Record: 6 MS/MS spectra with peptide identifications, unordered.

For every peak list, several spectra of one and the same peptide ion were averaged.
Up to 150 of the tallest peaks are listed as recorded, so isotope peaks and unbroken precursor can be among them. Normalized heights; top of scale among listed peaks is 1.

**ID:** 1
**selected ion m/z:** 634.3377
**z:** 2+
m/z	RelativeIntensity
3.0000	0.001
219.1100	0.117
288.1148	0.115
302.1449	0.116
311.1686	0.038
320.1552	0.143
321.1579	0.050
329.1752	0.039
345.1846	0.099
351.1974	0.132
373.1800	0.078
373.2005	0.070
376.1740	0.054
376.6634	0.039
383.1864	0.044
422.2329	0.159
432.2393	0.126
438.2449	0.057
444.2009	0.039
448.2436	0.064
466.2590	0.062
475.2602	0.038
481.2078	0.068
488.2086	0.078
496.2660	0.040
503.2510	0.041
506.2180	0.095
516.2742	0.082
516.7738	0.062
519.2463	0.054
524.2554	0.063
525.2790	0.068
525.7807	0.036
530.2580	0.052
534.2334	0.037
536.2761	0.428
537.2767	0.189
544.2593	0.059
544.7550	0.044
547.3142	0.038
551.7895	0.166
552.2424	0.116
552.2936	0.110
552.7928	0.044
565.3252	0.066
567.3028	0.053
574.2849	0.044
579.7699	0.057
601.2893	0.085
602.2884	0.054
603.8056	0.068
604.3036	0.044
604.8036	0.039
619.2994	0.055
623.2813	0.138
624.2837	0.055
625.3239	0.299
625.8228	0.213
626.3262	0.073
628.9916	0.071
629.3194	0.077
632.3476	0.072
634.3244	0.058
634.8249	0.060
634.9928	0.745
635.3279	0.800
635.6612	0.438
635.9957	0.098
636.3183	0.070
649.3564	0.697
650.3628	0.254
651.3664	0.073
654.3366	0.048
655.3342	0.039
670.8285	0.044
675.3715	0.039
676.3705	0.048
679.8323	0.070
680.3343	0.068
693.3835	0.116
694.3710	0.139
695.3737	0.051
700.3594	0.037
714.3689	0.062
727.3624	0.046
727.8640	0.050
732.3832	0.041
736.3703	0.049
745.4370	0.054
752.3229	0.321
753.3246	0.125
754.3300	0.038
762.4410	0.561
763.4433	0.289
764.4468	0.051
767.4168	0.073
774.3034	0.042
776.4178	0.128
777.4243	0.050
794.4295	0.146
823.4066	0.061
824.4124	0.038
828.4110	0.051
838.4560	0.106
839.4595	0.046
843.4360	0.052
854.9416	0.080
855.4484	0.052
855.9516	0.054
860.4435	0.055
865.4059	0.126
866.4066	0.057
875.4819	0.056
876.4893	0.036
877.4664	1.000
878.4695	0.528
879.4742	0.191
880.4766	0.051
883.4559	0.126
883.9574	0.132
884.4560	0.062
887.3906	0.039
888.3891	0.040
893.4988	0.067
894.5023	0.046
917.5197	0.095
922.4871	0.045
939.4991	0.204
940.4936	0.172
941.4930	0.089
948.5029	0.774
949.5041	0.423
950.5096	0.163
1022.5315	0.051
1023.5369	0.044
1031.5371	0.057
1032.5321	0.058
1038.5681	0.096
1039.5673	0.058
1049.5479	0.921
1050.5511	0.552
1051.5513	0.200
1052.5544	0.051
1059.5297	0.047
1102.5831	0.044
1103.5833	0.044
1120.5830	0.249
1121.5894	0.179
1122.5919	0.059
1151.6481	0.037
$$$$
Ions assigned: [(351.1974, "y3 +GFK"), (422.2329, "y4 +A"), (536.2761, "y5 +N"), (649.3564, "y6 +L"), (762.4410, "y7 +L"), (877.4664, "y8 +D"), (948.5029, "y9 +A"), (1049.5479, "y10 +T"), (525.2790, "y10²⁺"), (1120.5830, "y11 +A"), (219.1100, "b2 +FA"), (320.1552, "b3 +T"), (506.2180, "b5 +AD"), (619.2994, "b6 +L"), (732.3832, "b7 +L"), (519.2463, "y5-NH3"), (860.4435, "y8-NH3"), (1031.5371, "y10-H2O"), (1032.5321, "y10-NH3"), (516.2742, "y10-H2O²⁺"), (1102.5831, "y11-H2O"), (551.7895, "y11-H2O²⁺"), (302.1449, "b3-H2O"), (373.1800, "b4-H2O"), (488.2086, "b5-H2O"), (601.2893, "b6-H2O"), (714.3689, "b7-H2O"), (828.4110, "b8-H2O"), (625.3239, "precursor-H2O²⁺"), (634.3244, "precursor²⁺"), (288.1148, "int TAD"), (321.1579, "b3 isotope"), (516.7738, "y10-H2O²⁺ isotope"), (525.7807, "y10²⁺ isotope"), (537.2767, "y5 isotope"), (552.2936, "y11-H2O²⁺ isotope"), (552.7928, "y11-H2O²⁺ 2nd isotope"), (602.2884, "b6-H2O isotope"), (625.8228, "precursor-H2O²⁺ isotope"), (626.3262, "precursor-H2O²⁺ 2nd isotope"), (634.8249, "precursor²⁺ isotope"), (650.3628, "y6 isotope"), (651.3664, "y6 2nd isotope"), (763.4433, "y7 isotope"), (764.4468, "y7 2nd isotope"), (878.4695, "y8 isotope"), (879.4742, "y8 2nd isotope"), (880.4766, "y8 3rd isotope"), (949.5041, "y9 isotope"), (950.5096, "y9 2nd isotope"), (1050.5511, "y10 isotope"), (1051.5513, "y10 2nd isotope"), (1052.5544, "y10 3rd isotope"), (1103.5833, "y11-H2O isotope"), (1121.5894, "y11 isotope"), (1122.5919, "y11 2nd isotope")]
Ranked matches:
  FATADLLNAGFK - 99%
PTMs: none | Order taken from the database: G10-K12

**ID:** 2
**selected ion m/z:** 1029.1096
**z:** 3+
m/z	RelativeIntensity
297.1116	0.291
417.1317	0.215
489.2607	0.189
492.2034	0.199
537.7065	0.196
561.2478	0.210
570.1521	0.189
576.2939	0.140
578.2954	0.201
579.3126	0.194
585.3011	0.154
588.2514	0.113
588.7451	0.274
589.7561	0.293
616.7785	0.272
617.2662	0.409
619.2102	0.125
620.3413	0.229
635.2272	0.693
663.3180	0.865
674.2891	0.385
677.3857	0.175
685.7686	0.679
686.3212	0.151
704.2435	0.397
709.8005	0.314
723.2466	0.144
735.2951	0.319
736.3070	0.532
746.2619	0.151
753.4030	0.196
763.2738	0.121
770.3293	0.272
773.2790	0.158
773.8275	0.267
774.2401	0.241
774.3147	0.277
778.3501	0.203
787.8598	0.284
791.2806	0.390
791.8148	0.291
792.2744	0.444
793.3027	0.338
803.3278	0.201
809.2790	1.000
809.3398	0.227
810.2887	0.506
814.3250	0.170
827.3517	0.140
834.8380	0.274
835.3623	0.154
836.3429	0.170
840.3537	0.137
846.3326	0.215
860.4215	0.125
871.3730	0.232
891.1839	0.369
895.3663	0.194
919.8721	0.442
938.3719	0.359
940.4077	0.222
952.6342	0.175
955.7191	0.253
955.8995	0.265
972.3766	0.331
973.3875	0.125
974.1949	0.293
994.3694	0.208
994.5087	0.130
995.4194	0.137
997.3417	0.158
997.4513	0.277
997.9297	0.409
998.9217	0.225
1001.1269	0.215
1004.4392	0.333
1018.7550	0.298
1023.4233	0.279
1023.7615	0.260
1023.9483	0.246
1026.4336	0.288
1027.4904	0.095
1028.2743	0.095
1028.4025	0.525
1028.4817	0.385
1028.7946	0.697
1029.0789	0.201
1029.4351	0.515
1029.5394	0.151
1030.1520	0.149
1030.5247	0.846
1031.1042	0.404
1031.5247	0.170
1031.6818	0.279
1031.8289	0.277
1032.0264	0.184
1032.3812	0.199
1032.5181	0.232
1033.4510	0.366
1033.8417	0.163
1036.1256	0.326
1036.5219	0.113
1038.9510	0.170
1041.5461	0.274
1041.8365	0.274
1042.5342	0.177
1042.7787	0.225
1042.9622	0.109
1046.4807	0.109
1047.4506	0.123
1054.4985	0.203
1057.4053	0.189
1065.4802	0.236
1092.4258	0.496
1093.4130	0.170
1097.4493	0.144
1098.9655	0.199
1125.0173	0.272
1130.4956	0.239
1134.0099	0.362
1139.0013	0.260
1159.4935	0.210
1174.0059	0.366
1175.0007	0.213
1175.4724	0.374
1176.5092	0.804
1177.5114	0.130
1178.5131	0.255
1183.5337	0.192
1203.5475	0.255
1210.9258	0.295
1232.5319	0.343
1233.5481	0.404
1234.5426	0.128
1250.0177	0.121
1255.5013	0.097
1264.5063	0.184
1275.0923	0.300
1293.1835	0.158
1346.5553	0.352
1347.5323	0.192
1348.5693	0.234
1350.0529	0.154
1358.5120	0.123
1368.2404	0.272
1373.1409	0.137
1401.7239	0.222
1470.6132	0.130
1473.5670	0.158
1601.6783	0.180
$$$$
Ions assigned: [(489.2607, "y4"), (576.2939, "y5 +S"), (663.3180, "y6 +S"), (778.3501, "y7 +D"), (1175.4724, "y11"), (588.2514, "y11²⁺"), (1232.5319, "y12 +G"), (616.7785, "y12²⁺"), (1346.5553, "y13 +N"), (773.8275, "y15²⁺ +EA"), (809.3398, "y16²⁺ +A"), (997.4513, "y19²⁺ +YNV"), (1139.0013, "y22²⁺ +PSV"), (635.2272, "b6"), (809.2790, "b8 +SS"), (1092.4258, "b11 +PSV"), (1255.5013, "b12 +Y"), (1004.4392, "y9-NH3"), (1130.4956, "y22-NH3²⁺"), (1174.0059, "y23-NH3²⁺"), (704.2435, "b7-H2O"), (791.2806, "b8-H2O"), (1023.4233, "precursor-NH3³⁺"), (810.2887, "b8 isotope"), (1023.7615, "precursor-NH3³⁺ isotope"), (1093.4130, "b11 isotope"), (1233.5481, "y12 isotope"), (1234.5426, "y12 2nd isotope")]
Ranked matches:
  EFGDDASSPSVYNVAEANGPGENDSSLDNK - 90%
PTMs: none | Order taken from the database: E1-A6, P9-V11, N13-V14, E16-A17, P20-N23, L27-K30

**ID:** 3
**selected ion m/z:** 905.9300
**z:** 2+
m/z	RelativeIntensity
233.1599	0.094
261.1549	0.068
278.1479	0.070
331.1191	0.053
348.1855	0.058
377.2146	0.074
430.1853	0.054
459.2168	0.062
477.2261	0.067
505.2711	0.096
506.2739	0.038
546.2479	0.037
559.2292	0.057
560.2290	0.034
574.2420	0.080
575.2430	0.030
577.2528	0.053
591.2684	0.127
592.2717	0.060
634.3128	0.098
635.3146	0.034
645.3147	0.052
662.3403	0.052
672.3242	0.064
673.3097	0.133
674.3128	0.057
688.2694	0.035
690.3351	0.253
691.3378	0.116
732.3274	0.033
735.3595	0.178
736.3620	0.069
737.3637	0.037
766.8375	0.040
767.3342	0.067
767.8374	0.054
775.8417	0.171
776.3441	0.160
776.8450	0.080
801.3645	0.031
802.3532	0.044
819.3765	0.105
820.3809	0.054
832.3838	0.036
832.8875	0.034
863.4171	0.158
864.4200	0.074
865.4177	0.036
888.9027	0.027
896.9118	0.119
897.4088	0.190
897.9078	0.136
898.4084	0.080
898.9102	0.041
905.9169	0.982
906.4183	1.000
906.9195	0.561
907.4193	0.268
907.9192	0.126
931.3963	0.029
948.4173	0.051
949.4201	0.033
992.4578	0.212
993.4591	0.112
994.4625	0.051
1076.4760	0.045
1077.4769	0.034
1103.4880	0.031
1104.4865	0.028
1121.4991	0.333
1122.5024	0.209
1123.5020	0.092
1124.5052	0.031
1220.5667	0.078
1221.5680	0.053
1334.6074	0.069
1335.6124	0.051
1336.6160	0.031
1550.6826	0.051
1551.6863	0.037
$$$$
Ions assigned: [(278.1479, "y2 +MK"), (377.2146, "y3 +V"), (505.2711, "y4 +Q"), (634.3128, "y5 +E"), (735.3595, "y6 +T"), (863.4171, "y7 +Q"), (992.4578, "y8 +E"), (1121.4991, "y9 +E"), (1220.5667, "y10 +V"), (1334.6074, "y11 +N"), (732.3274, "y12²⁺ +E"), (1550.6826, "y13 +S"), (775.8417, "y13²⁺"), (832.3838, "y14²⁺ +I"), (261.1549, "b2 +FI"), (348.1855, "b3 +S"), (477.2261, "b4 +E"), (591.2684, "b5 +N"), (690.3351, "b6 +V"), (819.3765, "b7 +E"), (948.4173, "b8 +E"), (1076.4760, "b9 +Q"), (1103.4880, "y9-H2O"), (766.8375, "y13-H2O²⁺"), (767.3342, "y13-NH3²⁺"), (459.2168, "b4-H2O"), (574.2420, "b5-NH3"), (672.3242, "b6-H2O"), (673.3097, "b6-NH3"), (801.3645, "b7-H2O"), (802.3532, "b7-NH3"), (931.3963, "b8-NH3"), (233.1599, "a2"), (662.3403, "a6"), (896.9118, "precursor-H2O²⁺"), (897.4088, "precursor-NH3²⁺"), (905.9169, "precursor²⁺"), (331.1191, "int SEN"), (430.1853, "int SENV"), (506.2739, "y4 isotope"), (575.2430, "b5-NH3 isotope"), (592.2717, "b5 isotope"), (635.3146, "y5 isotope"), (674.3128, "b6-NH3 isotope"), (691.3378, "b6 isotope"), (736.3620, "y6 isotope"), (737.3637, "y6 2nd isotope"), (767.8374, "y13-NH3²⁺ isotope"), (776.3441, "y13²⁺ isotope"), (776.8450, "y13²⁺ 2nd isotope"), (820.3809, "b7 isotope"), (832.8875, "y14²⁺ isotope"), (864.4200, "y7 isotope"), (865.4177, "y7 2nd isotope"), (897.9078, "precursor-NH3²⁺ isotope"), (898.4084, "precursor-NH3²⁺ 2nd isotope"), (898.9102, "precursor-NH3²⁺ 3rd isotope"), (906.4183, "precursor²⁺ isotope"), (906.9195, "precursor²⁺ 2nd isotope"), (907.4193, "precursor²⁺ 3rd isotope"), (949.4201, "b8 isotope"), (993.4591, "y8 isotope"), (994.4625, "y8 2nd isotope"), (1077.4769, "b9 isotope"), (1104.4865, "y9-H2O isotope"), (1122.5024, "y9 isotope"), (1123.5020, "y9 2nd isotope"), (1124.5052, "y9 3rd isotope"), (1221.5680, "y10 isotope"), (1335.6124, "y11 isotope"), (1336.6160, "y11 2nd isotope"), (1551.6863, "y13 isotope")]
Ranked matches:
  FISENVEEQTEQVMK - 99%
PTMs: none | Order taken from the database: M14-K15

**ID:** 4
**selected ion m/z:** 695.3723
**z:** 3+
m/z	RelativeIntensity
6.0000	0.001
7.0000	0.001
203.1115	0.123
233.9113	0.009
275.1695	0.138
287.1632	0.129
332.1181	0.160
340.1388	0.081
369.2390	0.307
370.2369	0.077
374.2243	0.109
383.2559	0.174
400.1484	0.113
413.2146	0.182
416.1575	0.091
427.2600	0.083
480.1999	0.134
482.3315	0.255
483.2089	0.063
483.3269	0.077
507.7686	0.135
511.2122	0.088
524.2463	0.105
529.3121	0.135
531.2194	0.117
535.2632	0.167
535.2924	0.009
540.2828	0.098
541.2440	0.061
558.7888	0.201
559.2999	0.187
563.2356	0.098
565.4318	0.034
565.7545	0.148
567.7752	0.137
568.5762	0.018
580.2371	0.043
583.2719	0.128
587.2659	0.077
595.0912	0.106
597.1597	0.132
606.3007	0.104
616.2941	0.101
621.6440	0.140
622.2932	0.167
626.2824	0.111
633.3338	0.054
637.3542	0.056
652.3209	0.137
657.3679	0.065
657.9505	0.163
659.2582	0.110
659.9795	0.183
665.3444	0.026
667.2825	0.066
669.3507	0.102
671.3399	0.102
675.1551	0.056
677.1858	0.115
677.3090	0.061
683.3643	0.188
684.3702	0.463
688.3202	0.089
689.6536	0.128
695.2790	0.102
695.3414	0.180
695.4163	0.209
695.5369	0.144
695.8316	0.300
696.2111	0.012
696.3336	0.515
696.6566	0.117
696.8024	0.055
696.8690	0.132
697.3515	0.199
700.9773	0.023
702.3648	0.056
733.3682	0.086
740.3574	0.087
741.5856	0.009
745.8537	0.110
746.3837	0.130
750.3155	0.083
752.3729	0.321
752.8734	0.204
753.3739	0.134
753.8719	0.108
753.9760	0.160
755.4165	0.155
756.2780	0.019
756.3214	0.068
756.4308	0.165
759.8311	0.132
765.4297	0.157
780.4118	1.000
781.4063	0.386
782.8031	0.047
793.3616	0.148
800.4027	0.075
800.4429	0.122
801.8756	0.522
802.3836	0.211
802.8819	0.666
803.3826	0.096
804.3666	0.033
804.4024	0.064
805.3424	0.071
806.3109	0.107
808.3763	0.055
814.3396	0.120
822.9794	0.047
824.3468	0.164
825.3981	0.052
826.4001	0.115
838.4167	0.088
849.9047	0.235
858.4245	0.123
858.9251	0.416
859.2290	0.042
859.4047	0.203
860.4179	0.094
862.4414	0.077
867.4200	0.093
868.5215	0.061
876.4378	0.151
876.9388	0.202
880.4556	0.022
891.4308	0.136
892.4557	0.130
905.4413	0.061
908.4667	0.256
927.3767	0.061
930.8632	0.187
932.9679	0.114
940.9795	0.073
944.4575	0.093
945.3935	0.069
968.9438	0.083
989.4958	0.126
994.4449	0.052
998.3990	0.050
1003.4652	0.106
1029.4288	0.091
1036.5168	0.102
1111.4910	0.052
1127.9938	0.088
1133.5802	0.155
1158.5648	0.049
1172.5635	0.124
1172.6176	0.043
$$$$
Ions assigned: [(275.1695, "y3 +AGK"), (374.2243, "y4 +V"), (683.3643, "y7 +PPD"), (780.4118, "y8 +P"), (908.4667, "y9 +Q"), (1036.5168, "y10 +Q"), (1133.5802, "y11 +P"), (801.8756, "y16²⁺"), (858.4245, "y17²⁺ +L"), (369.2390, "b4"), (482.3315, "b5 +L"), (765.4297, "b8 +PGE"), (880.4556, "b9 +D"), (665.3444, "y7-H2O"), (891.4308, "y9-NH3"), (558.7888, "y11-NH3²⁺"), (793.3616, "y16-NH3²⁺"), (849.9047, "y17-NH3²⁺"), (862.4414, "b9-H2O"), (1158.5648, "b12-H2O"), (370.2369, "b4 isotope"), (483.3269, "b5 isotope"), (559.2999, "y11-NH3²⁺ isotope"), (781.4063, "y8 isotope"), (802.3836, "y16²⁺ isotope")]
Ranked matches:
  GLVVLPGEDAPQQPPPDVAGK - 90%
PTMs: none | Order taken from the database: G1-V4, P6-E8, P15-D17, A19-K21

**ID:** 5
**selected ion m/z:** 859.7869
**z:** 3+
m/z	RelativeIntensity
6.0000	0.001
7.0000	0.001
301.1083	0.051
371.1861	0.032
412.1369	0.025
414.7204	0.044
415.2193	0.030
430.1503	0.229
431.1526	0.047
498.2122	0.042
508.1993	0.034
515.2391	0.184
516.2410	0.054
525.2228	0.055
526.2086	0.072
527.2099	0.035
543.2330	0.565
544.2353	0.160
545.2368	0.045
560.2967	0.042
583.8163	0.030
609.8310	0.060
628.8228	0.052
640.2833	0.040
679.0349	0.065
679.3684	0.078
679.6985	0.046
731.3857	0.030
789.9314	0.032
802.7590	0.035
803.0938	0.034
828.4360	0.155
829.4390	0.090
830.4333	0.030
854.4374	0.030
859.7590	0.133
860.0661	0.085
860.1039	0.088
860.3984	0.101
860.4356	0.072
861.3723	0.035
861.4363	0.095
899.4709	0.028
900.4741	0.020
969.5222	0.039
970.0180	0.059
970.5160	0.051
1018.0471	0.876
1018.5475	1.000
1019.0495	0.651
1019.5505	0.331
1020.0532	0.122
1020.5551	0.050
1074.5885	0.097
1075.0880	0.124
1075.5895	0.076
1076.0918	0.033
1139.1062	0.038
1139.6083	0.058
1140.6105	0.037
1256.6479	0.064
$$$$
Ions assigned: [(731.3857, "y6"), (828.4360, "y7 +P"), (414.7204, "y7²⁺"), (899.4709, "y8 +A"), (583.8163, "y11²⁺ +PVA"), (789.9314, "y15²⁺"), (969.5222, "y18²⁺ +PYV"), (1018.0471, "y19²⁺ +P"), (1074.5885, "y20²⁺ +L"), (1139.1062, "y21²⁺ +E"), (301.1083, "b3 +GDQ"), (430.1503, "b4 +E"), (543.2330, "b5 +L"), (640.2833, "b6 +P"), (412.1369, "b4-H2O"), (525.2228, "b5-H2O"), (526.2086, "b5-NH3"), (515.2391, "a5"), (371.1861, "int QEL"), (415.2193, "y7²⁺ isotope"), (431.1526, "b4 isotope"), (516.2410, "a5 isotope"), (527.2099, "b5-NH3 isotope"), (544.2353, "b5 isotope"), (545.2368, "b5 2nd isotope"), (829.4390, "y7 isotope"), (830.4333, "y7 2nd isotope"), (900.4741, "y8 isotope"), (970.0180, "y18²⁺ isotope"), (970.5160, "y18²⁺ 2nd isotope"), (1018.5475, "y19²⁺ isotope"), (1019.0495, "y19²⁺ 2nd isotope"), (1019.5505, "y19²⁺ 3rd isotope"), (1075.0880, "y20²⁺ isotope"), (1075.5895, "y20²⁺ 2nd isotope"), (1076.0918, "y20²⁺ 3rd isotope"), (1139.6083, "y21²⁺ isotope")]
Ranked matches:
  GDQELPPYVIIGEPVAAPPPPQHR - 90%
PTMs: none | Order taken from the database: G1-Q3, P7-V9, I10-E13, P14-A16, P19-R24

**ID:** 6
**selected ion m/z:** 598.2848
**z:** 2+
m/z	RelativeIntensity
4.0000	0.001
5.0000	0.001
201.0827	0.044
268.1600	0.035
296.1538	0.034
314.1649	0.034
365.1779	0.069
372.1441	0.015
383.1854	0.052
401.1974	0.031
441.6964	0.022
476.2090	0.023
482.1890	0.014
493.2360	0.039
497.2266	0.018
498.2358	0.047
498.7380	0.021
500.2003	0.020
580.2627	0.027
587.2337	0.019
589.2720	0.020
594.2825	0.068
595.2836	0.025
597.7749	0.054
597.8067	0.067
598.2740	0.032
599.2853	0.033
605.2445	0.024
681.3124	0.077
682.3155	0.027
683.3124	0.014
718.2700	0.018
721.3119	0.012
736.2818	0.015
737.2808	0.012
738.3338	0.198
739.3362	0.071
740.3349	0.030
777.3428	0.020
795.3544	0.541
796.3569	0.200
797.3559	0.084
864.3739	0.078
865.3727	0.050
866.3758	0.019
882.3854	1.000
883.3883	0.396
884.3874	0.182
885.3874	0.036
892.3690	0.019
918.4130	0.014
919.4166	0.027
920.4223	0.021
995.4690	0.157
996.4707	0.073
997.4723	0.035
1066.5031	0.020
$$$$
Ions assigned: [(365.1779, "y3 +SMK"), (493.2360, "y4 +Q"), (594.2825, "y5 +T"), (681.3124, "y6 +S"), (738.3338, "y7 +G"), (795.3544, "y8 +G"), (882.3854, "y9 +S"), (441.6964, "y9²⁺"), (995.4690, "y10 +I"), (498.2358, "y10²⁺"), (1066.5031, "y11 +A"), (201.0827, "b2 +EA"), (314.1649, "b3 +I"), (401.1974, "b4 +S"), (476.2090, "y4-NH3"), (721.3119, "y7-NH3"), (777.3428, "y8-H2O"), (864.3739, "y9-H2O"), (296.1538, "b3-H2O"), (383.1854, "b4-H2O"), (497.2266, "b6-H2O"), (589.2720, "precursor-H2O²⁺"), (598.2740, "precursor²⁺"), (498.7380, "y10²⁺ isotope"), (595.2836, "y5 isotope"), (682.3155, "y6 isotope"), (683.3124, "y6 2nd isotope"), (739.3362, "y7 isotope"), (740.3349, "y7 2nd isotope"), (796.3569, "y8 isotope"), (797.3559, "y8 2nd isotope"), (865.3727, "y9-H2O isotope"), (866.3758, "y9-H2O 2nd isotope"), (883.3883, "y9 isotope"), (884.3874, "y9 2nd isotope"), (885.3874, "y9 3rd isotope"), (996.4707, "y10 isotope"), (997.4723, "y10 2nd isotope")]
Ranked matches:
  EAISGGSTQSMK - 99%
PTMs: none | Order taken from the database: S10-K12

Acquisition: The material is from Zea mays. The method of fragmentation was CID.